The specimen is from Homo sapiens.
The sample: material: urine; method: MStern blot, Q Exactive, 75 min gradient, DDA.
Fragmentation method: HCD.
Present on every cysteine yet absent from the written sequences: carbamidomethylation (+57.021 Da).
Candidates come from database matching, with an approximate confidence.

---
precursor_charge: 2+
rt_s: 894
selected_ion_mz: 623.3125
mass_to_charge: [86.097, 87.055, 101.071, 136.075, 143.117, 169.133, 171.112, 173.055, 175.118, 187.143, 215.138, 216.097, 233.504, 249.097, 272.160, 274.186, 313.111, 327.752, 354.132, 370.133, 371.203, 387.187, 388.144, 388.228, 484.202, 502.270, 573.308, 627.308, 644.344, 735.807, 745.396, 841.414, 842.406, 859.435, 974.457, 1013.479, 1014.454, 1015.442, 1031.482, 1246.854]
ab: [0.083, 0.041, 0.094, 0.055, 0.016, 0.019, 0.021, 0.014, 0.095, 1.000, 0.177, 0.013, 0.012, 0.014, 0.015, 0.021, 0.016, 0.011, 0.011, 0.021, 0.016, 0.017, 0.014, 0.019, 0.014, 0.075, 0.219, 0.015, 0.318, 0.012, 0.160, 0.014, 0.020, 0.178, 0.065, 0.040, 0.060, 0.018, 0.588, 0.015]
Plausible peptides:
  TLGDNTAANNVR - very strong
PTMs: none; Chemical formula: C49H84N18O20; Calculated mass: 1244.6109 Da; Precursor mass error: -0.4 ppm; Intensity explained: 91%; Backbone bonds with an ion: 10 of 11; Protein: Vitelline membrane outer layer protein 1 homolog (VMO1, Q7Z5L0); Residues: 132-143; Protein's organism: Homo sapiens
Fragment ions: 86.097 -> L/I immonium; 87.055 -> N immonium; 143.117 -> int LG-CO; 171.112 -> int LG; 173.055 -> int GD; 175.118 -> y_1+; 187.143 -> a_2+; 215.138 -> b_2+; 216.097 -> int NT; 272.160 -> b_3+; 274.186 -> y_2+; 371.203 -> y_3-NH3+; 387.187 -> b_4+; 388.144 -> int GDNT; 388.228 -> y_3+; 484.202 -> b_5-NH3+; 502.270 -> y_4+; 573.308 -> y_5+; 644.344 -> y_6+; 745.396 -> y_7+; 842.406 -> y_8-NH3+; 859.435 -> y_8+; 974.457 -> y_9+; 1013.479 -> y_10-H2O+; 1014.454 -> y_10-NH3+; 1031.482 -> y_10+